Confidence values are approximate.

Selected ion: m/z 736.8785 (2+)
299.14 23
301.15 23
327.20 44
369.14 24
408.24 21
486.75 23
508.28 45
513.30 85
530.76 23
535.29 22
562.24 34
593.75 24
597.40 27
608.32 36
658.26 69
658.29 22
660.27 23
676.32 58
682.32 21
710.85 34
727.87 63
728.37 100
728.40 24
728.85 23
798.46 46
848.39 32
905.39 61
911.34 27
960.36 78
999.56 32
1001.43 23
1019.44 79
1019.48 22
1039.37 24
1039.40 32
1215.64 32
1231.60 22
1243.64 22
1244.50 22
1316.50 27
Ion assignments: 676.32 y6, 848.39 y8 +GN[+0.9840], 905.39 y9 +G, 1019.44 y10 +N, 1231.60 y12 +VI, 1001.43 y10-H2O, 728.37 prec-NH3²⁺, 327.20 VIN internal
Putative IDs:
#1 KLVINGGN[+0.9840]GTVEDR 65%

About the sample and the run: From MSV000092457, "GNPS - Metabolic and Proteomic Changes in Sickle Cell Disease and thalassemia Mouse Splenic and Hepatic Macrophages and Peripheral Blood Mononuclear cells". Organism(s): Mus musculus. Sample details: material: spleen macrophages; health: beta-thalassemia; genotype: Hbbth3/+ (heterozygous beta1/beta2 globin deletion). The proteins had been digested by trypsin. These spectra were measured on timsTOF Pro 2.